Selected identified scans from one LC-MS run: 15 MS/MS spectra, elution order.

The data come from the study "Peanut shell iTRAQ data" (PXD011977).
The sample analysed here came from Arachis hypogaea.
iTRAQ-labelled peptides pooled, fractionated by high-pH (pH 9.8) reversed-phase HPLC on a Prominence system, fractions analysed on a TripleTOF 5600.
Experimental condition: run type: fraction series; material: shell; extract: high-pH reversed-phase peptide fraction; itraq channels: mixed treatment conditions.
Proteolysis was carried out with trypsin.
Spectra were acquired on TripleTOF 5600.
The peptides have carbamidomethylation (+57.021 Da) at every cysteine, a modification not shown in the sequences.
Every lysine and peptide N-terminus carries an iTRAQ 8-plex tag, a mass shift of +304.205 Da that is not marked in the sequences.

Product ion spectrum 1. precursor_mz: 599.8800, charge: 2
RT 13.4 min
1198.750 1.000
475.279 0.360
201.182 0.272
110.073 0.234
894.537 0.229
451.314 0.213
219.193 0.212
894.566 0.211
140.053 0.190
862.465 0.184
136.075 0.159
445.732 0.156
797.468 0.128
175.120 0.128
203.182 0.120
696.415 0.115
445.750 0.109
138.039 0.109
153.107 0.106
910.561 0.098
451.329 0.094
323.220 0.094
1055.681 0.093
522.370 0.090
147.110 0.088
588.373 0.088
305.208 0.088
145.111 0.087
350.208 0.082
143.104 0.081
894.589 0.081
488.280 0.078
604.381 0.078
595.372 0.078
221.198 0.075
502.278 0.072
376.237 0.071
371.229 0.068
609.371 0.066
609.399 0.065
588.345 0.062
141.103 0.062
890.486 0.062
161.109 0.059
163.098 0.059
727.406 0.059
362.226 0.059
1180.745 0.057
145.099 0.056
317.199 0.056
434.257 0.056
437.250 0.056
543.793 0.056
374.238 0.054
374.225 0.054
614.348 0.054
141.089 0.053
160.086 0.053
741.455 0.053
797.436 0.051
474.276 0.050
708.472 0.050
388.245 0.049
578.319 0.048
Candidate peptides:
1. SVLHVALR, 90%
Precursor mass error: -3.8 ppm
Cleavages seen: 3 of 7
Labelled peaks: 110.073 [immonium H], 175.120 [y1], 362.226 [b4-H2O^2], 371.229 [b4^2], 595.372 [y5], 741.455 [b4], 1198.750 [precursor]

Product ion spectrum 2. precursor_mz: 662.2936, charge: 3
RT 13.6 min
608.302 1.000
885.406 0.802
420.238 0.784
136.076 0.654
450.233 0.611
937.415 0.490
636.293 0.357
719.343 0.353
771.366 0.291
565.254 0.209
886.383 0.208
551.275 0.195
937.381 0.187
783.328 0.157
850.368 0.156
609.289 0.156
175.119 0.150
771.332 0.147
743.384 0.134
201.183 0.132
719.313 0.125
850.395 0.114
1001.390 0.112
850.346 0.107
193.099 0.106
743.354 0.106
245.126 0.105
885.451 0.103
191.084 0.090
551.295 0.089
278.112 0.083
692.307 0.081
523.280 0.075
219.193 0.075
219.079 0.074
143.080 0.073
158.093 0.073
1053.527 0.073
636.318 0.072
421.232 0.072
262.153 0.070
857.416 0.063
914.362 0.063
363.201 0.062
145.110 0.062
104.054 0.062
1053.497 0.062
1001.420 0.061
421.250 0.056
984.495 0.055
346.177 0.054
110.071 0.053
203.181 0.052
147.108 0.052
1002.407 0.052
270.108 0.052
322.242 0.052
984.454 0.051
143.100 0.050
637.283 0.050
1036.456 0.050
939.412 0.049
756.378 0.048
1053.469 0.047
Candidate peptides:
1. DMGYNVSMM[Oxidation]ADSTSR, 95%
Precursor mass error: -2.7 ppm
Cleavages seen: 14 of 14
Labelled peaks: 104.054 [immonium M], 136.076 [immonium Y], 158.093 [y1-NH3], 175.119 [y1], 191.084 [int SM-CO], 219.079 [int SM], 245.126 [y2-NH3], 262.153 [y2], 278.112 [int YN], 346.177 [y3-NH3], 363.201 [y3], 420.238 [b1], 450.233 [y4], 523.280 [a2], 551.275 [b2], 565.254 [y5], 608.302 [b3], 636.293 [y6], 771.366 [b4], 783.328 [y7], 850.368 [y8-CH4SO], 857.416 [a5], 885.406 [b5], 914.362 [y8], 984.495 [b6], 1001.390 [y9], 1053.497 [b7-H2O]

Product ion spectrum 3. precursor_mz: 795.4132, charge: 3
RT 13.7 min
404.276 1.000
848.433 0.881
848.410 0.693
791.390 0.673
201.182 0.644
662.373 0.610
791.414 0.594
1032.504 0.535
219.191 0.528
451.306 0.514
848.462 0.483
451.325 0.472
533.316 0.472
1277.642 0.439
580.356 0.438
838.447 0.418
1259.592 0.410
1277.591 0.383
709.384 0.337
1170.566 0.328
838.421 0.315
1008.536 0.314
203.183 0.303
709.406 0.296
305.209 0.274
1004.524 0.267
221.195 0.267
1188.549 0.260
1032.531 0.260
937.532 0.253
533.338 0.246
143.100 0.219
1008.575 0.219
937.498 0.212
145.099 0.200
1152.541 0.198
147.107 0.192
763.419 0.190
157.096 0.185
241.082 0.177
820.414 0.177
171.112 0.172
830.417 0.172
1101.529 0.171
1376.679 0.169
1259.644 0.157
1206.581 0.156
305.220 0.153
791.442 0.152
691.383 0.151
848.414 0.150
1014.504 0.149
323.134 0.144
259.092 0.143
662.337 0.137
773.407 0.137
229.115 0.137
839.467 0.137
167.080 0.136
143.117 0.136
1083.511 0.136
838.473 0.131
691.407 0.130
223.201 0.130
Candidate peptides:
1. VEEEGPSSSAVAVEEEK, 99%
Precursor mass error: -1.6 ppm
Cleavages seen: 14 of 16
Labelled peaks: 143.117 [int AV-CO], 171.112 [int AV], 241.082 [int EE-H2O], 259.092 [int EE], 404.276 [b1], 451.325 [y1], 533.316 [b2], 580.356 [y2], 662.373 [b3], 691.383 [y3-H2O], 709.406 [y3], 763.419 [a4], 773.407 [b4-H2O], 791.414 [b4], 830.417 [b5-H2O], 838.447 [y4], 848.433 [b5], 937.498 [y5], 1004.524 [a7], 1008.536 [y6], 1014.504 [b7-H2O], 1032.504 [b7], 1101.529 [b8-H2O], 1188.549 [b9-H2O], 1206.581 [b9], 1259.592 [b10-H2O], 1277.642 [b10], 1376.679 [b11]

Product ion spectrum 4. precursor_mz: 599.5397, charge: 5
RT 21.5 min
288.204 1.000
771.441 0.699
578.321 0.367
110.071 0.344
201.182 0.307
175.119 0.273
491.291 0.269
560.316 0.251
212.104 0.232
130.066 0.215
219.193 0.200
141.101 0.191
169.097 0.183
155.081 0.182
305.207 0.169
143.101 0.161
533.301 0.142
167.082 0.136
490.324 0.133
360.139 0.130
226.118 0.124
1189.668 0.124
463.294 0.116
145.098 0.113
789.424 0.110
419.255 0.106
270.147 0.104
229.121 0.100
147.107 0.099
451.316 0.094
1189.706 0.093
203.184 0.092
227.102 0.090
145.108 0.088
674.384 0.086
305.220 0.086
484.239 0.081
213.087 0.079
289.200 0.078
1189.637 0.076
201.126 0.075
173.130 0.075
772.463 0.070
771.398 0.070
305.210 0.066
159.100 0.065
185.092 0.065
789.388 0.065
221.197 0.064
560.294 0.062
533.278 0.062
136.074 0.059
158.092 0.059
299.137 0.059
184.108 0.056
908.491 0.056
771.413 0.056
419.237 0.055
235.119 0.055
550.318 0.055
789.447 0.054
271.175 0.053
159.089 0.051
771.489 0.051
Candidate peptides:
1. WSPNPGATSIGKPAIHPATVDLR, 90%
Precursor mass error: -2.9 ppm
Cleavages seen: 9 of 22
Labelled peaks: 110.071 [immonium H], 141.101 [int PA-CO], 155.081 [int PG], 158.092 [y1-NH3], 159.089 [immonium W], 167.082 [int SP-H2O], 169.097 [int PA], 175.119 [y1], 184.108 [int PN-CO], 185.092 [int SP], 212.104 [int PN], 226.118 [int PGA], 235.119 [int HP], 270.147 [int PAT], 271.175 [y2-NH3], 288.204 [y2], 299.137 [int SPN], 305.210 [whole tag], 419.237 [int PAIH], 463.294 [a1], 484.239 [int PATVD], 491.291 [b1], 550.318 [a2], 560.316 [b2-H2O], 578.321 [b2], 674.384 [y6], 771.413 [b4-H2O], 771.441 [y7], 789.424 [b4], 908.491 [y8], 1189.668 [y11]

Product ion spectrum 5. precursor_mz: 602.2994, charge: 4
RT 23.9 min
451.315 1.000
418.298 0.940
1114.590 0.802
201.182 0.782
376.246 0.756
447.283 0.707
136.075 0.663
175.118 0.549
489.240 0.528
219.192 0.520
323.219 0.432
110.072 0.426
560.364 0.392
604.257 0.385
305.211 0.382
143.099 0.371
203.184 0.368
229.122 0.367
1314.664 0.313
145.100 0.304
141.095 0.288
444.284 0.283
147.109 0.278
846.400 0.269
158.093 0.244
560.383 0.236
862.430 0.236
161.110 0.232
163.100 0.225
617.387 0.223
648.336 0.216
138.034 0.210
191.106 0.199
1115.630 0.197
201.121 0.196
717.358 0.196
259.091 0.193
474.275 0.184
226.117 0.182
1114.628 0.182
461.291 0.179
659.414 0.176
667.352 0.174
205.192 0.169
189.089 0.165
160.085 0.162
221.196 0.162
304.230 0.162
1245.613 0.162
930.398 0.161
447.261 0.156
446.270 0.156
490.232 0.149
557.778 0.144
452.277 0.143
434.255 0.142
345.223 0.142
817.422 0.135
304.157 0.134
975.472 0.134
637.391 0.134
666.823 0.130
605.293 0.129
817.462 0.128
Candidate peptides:
1. RPPWSADMSVEELDANER, 90%
Precursor mass error: +4.0 ppm
Cleavages seen: 9 of 17
Labelled peaks: 158.093 [y1-NH3], 175.118 [y1], 304.157 [y2], 305.211 [whole tag], 489.240 [y4], 604.257 [y5], 666.823 [b9^2], 717.358 [y6], 846.400 [y7], 1114.590 [b7], 1245.613 [b8], 1314.664 [b9-H2O]

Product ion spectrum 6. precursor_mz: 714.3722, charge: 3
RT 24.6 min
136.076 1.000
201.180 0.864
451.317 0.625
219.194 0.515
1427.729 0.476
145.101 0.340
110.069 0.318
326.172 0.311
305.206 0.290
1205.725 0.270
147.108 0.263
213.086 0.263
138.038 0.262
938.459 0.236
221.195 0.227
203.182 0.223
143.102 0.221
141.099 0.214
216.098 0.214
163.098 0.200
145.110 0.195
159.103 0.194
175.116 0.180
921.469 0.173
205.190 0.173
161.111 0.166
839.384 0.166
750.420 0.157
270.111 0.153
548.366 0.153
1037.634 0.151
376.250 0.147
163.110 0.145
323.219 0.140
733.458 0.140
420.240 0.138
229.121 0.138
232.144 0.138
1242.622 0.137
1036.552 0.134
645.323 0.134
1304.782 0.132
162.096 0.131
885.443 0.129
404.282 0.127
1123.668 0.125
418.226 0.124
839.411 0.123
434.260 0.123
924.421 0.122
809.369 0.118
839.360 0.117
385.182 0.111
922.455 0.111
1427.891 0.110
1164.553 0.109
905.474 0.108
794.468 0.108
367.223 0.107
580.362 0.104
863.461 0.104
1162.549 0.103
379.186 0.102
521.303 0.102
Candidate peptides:
1. TCGSEVYVFDVEK, 90%
Precursor mass error: -1.1 ppm
Cleavages seen: 5 of 12
Labelled peaks: 136.076 [immonium Y], 451.317 [y1], 580.362 [y2], 794.468 [y4], 839.384 [b5], 938.459 [b6]

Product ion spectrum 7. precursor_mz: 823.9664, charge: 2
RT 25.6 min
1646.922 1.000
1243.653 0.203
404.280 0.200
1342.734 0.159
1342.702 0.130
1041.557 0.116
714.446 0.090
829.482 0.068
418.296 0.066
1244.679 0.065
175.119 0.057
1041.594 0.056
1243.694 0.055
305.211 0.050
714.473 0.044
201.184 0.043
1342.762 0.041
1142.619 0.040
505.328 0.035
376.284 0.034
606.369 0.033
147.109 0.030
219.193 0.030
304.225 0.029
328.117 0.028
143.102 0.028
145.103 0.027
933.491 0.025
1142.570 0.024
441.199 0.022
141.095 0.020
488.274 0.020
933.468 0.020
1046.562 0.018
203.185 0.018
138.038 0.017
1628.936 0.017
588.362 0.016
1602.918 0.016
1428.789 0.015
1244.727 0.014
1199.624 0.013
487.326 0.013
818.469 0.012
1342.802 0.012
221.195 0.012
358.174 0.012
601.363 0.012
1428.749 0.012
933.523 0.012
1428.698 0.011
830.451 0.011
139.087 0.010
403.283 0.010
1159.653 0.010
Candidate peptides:
1. VTTPDDLILAER, 99%
Precursor mass error: -0.7 ppm
Cleavages seen: 8 of 11
Labelled peaks: 175.119 [y1], 305.211 [whole tag], 358.174 [y3-NH3], 376.284 [a1], 404.280 [b1], 441.199 [int PDDL], 487.326 [b2-H2O], 488.274 [y4], 505.328 [b2], 588.362 [b3-H2O], 601.363 [y5], 606.369 [b3], 714.446 [y6], 818.469 [b5], 829.482 [y7], 933.491 [b6], 1041.557 [y9], 1046.562 [b7], 1142.619 [y10], 1159.653 [b8], 1243.653 [y11], 1646.922 [precursor]

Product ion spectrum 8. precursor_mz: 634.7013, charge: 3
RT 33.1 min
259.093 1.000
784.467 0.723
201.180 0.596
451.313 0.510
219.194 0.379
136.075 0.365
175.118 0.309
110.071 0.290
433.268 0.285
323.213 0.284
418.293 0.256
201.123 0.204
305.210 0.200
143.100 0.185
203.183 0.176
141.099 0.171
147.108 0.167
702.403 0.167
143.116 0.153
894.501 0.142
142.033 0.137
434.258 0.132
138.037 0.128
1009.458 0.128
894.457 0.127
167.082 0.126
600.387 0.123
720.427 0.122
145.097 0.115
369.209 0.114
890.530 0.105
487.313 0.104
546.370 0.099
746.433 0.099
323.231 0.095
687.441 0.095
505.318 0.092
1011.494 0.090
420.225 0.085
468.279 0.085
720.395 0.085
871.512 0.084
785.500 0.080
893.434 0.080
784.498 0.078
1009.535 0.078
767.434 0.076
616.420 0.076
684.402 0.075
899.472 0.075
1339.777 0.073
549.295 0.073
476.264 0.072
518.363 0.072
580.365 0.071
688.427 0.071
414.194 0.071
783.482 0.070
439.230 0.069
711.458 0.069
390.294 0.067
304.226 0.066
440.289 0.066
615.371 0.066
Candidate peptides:
1. QLSSLGLDPSLAIQR, 90%
Precursor mass error: -3.6 ppm
Cleavages seen: 6 of 14
Labelled peaks: 175.118 [y1], 433.268 [b1], 518.363 [a2], 600.387 [y5], 615.371 [b3-H2O], 702.403 [b4-H2O], 720.427 [b4], 767.434 [y7-NH3], 784.467 [y7], 890.530 [b6]

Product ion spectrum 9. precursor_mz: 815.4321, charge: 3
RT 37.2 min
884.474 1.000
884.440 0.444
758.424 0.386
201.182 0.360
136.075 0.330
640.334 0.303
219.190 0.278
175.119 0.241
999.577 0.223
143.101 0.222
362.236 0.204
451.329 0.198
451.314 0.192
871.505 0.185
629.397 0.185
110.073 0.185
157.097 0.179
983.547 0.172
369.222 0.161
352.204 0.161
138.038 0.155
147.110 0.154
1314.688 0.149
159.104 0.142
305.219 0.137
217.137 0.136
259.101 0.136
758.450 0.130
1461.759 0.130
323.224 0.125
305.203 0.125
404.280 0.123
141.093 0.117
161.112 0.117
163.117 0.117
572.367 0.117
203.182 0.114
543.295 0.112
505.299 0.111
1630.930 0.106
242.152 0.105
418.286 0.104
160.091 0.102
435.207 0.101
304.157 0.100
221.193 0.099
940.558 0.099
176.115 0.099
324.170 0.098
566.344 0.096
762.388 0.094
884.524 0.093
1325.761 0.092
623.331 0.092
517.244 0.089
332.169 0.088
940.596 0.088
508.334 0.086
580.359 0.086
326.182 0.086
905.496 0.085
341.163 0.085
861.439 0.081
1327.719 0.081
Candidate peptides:
1. GPIGELQSGGNFVPFPSSPPR, 99%
Precursor mass error: -2.4 ppm
Cleavages seen: 13 of 20
Labelled peaks: 175.119 [y1], 352.204 [y3-NH3], 362.236 [b1], 369.222 [y3], 543.295 [y5], 572.367 [b3], 629.397 [b4], 640.334 [y6], 758.424 [b5], 871.505 [b6], 884.474 [y8], 983.547 [y9], 999.577 [b7], 1314.688 [b11], 1461.759 [b12]

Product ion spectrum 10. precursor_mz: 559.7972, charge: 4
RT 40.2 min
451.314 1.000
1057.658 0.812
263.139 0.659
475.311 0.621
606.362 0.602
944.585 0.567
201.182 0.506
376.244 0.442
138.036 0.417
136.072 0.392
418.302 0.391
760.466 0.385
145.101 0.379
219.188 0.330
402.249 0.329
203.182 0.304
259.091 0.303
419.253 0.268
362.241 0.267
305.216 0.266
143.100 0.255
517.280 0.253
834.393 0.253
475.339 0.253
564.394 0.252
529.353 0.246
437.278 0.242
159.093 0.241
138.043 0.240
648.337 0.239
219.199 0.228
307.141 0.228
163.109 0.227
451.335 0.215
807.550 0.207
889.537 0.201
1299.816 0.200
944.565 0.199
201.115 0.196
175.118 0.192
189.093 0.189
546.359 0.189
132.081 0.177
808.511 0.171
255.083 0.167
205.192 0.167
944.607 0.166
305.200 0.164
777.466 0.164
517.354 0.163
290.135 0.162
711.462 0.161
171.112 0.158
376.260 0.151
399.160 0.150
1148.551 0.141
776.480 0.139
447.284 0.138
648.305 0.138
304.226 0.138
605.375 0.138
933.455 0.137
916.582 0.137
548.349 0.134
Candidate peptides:
1. AVMIGLAQAGSVGEMDINR, 99%
Precursor mass error: -2.7 ppm
Cleavages seen: 11 of 18
Labelled peaks: 175.118 [y1], 305.216 [whole tag], 376.244 [b1], 402.249 [y3], 475.311 [b2], 517.280 [y4], 606.362 [b3], 648.305 [y5], 834.393 [y7], 889.537 [b6], 933.455 [y8], 1148.551 [y11]

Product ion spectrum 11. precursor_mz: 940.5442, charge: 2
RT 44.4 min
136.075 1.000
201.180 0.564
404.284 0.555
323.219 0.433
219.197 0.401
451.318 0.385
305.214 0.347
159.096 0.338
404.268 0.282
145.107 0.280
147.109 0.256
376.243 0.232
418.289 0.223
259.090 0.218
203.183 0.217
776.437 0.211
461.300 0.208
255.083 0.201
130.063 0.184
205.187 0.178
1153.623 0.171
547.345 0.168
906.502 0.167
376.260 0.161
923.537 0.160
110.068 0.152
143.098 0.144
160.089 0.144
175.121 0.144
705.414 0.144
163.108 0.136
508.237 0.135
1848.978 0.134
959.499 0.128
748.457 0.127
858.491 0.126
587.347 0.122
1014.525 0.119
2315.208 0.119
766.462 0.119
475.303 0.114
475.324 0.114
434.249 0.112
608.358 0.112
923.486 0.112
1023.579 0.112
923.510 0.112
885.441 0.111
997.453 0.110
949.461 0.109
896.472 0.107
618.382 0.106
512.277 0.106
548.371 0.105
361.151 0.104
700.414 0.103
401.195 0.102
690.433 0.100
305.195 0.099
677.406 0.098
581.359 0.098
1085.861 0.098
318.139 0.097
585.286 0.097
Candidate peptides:
1. AVTEAFVMLYK, 99%
Precursor mass error: -0.0 ppm
Cleavages seen: 8 of 10
Labelled peaks: 136.075 [immonium Y], 305.214 [whole tag], 376.243 [b1], 451.318 [y1], 475.324 [b2], 548.371 [a3], 705.414 [b4], 776.437 [b5], 858.491 [y4], 923.510 [b6], 1153.623 [b8]

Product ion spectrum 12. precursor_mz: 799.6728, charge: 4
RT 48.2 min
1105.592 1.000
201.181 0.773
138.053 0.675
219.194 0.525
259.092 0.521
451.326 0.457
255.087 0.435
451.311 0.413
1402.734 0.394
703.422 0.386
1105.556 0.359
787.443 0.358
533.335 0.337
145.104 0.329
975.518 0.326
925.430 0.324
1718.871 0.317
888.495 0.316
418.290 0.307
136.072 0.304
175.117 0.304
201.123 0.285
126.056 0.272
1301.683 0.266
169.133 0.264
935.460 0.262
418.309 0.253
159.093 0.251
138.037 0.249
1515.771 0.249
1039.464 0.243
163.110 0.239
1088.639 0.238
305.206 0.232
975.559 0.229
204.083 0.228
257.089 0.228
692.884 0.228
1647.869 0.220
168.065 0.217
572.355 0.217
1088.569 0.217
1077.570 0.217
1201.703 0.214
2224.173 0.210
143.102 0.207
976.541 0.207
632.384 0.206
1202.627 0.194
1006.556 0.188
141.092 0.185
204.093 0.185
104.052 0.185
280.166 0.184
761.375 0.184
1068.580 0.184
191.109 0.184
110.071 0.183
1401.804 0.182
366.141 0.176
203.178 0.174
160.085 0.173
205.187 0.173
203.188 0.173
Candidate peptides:
1. REEESVAPVTMNAFELISTSQGLNLR, 90%
Precursor mass error: +2.3 ppm
Cleavages seen: 12 of 25
Labelled peaks: 104.052 [immonium M], 175.117 [y1], 572.355 [y5], 692.884 [b10-H2O^2], 787.443 [y7], 888.495 [y8], 935.460 [b5], 975.518 [y9], 1088.569 [b7-NH3], 1105.592 [b7], 1201.703 [y11], 1202.627 [b8], 1301.683 [b9], 1402.734 [b10], 1515.771 [b11-H2O], 1718.871 [b13]

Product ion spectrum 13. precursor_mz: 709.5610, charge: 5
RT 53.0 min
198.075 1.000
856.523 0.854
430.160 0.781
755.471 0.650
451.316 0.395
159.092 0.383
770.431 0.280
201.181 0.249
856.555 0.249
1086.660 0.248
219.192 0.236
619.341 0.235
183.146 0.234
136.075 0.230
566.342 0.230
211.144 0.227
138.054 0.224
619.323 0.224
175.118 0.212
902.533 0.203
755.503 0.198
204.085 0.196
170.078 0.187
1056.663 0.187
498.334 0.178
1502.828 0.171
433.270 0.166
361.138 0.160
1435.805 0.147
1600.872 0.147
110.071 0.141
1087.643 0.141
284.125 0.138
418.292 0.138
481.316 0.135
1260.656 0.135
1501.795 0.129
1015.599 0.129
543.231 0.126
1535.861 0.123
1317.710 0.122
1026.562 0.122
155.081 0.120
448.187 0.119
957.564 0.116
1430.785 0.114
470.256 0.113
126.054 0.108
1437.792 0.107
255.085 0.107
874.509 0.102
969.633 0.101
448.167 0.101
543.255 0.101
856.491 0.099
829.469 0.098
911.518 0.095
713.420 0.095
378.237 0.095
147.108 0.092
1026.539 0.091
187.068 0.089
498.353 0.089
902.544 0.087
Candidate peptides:
1. QGEPLQPGVGYYVWPLWEDNGGLTLGHTR, 90%
Precursor mass error: -5.7 ppm
Cleavages seen: 7 of 28
Labelled peaks: 110.071 [immonium H], 136.075 [immonium Y], 159.092 [immonium W], 175.118 [y1], 433.270 [b1], 470.256 [y4], 619.341 [b3], 829.469 [b5], 911.518 [y9], 1430.785 [b11]

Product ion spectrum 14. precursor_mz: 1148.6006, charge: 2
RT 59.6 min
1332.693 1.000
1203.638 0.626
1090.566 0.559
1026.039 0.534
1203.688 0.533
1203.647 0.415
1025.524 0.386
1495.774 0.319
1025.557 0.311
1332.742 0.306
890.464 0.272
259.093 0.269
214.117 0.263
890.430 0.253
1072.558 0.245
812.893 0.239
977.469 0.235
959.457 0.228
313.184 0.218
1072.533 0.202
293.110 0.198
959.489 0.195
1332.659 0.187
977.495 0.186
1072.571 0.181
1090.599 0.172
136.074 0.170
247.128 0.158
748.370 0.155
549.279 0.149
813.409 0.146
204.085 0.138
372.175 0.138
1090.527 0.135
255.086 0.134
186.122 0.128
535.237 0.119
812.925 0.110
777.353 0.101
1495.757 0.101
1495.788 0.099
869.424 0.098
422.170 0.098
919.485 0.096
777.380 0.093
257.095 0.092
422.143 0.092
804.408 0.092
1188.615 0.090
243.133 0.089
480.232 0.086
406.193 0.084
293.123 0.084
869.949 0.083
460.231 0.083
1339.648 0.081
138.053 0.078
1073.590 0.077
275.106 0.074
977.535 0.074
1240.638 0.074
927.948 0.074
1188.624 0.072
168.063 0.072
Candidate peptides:
1. EDNNLSLIEYELVNVVE, 99%
Precursor mass error: +3.4 ppm
Cleavages seen: 10 of 16
Labelled peaks: 136.074 [immonium Y], 247.128 [y2], 313.184 [int VNV], 460.231 [y4], 535.237 [int IEYE], 549.279 [b2], 777.380 [b4], 890.464 [b5], 959.489 [b6-H2O], 977.495 [b6], 1072.558 [b7-H2O], 1090.566 [b7], 1188.615 [y10-H2O], 1203.647 [b8], 1332.693 [b9], 1495.757 [b10]

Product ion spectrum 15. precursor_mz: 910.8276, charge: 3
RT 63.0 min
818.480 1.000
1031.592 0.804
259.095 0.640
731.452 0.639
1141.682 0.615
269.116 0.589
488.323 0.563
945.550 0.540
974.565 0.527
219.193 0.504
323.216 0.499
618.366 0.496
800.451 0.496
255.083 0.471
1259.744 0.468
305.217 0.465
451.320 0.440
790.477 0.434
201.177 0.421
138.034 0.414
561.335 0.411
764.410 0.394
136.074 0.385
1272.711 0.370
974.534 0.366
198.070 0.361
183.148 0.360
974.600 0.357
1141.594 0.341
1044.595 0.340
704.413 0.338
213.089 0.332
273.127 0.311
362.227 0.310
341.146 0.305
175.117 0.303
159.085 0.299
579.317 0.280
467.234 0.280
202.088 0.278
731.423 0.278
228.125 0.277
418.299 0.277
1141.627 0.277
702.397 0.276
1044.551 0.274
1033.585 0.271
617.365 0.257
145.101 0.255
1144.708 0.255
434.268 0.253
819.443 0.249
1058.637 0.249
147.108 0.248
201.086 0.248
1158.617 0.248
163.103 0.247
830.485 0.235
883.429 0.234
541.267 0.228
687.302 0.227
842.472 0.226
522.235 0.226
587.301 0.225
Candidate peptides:
1. GQAGLSPENLAEDLGPLFESIIR, 99%
Precursor mass error: +2.5 ppm
Cleavages seen: 11 of 22
Labelled peaks: 175.117 [y1], 341.146 [int PEN], 362.227 [b1], 488.323 [y4], 561.335 [b3], 617.365 [y5], 731.423 [b5], 790.477 [a6], 800.451 [b6-H2O], 818.480 [b6], 974.565 [y8], 1031.592 [y9], 1044.551 [b8], 1141.594 [b9-NH3], 1158.617 [b9]